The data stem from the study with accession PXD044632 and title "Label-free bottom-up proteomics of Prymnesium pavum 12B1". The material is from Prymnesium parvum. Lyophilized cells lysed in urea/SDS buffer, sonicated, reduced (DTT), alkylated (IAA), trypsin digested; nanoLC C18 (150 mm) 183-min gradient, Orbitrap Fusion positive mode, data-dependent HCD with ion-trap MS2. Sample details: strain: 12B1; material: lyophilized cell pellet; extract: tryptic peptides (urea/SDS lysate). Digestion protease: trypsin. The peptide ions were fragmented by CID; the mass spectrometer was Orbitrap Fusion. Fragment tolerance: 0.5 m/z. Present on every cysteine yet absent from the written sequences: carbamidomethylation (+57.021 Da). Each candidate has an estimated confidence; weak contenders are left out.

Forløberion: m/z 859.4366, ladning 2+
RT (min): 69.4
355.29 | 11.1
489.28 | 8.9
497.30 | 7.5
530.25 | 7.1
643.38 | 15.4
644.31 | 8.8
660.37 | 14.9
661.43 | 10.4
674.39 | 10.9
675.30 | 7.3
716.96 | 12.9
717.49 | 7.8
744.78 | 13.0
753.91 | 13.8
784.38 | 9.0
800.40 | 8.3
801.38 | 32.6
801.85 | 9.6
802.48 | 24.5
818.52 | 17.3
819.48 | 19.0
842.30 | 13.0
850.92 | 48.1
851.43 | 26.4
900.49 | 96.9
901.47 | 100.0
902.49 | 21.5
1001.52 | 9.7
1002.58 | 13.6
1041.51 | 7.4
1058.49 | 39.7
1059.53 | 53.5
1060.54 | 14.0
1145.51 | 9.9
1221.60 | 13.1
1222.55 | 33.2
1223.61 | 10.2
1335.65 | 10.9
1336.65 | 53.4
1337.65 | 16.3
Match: VLGINYGTPEGQAAAEK
Reliability: high, 90%
Could also be: -
Molecular formula: C75H120N20O26
Protein: Uncharacterized protein (AB1Y20_019981, A0AB34JTT7)
Organism: Prymnesium parvum
Residues whose order the peaks leave open: V1-I4, P9-E10, G11-Q12, A13-K17
Fragment annotation: 355.29 is a4, 489.28 is y5, 497.30 is b5, 530.25 is y11++, 643.38 is b6-NH3, 660.37 is b6, 674.39 is y7, 717.49 is b7, 800.40 is b8-H2O, 818.52 is b8, 850.92 is p-H2O++, 851.43 is p-NH3++, 900.49 is y9, 1001.52 is y10, 1041.51 is y11-NH3, 1058.49 is y11, 1221.60 is y12, 1335.65 is y13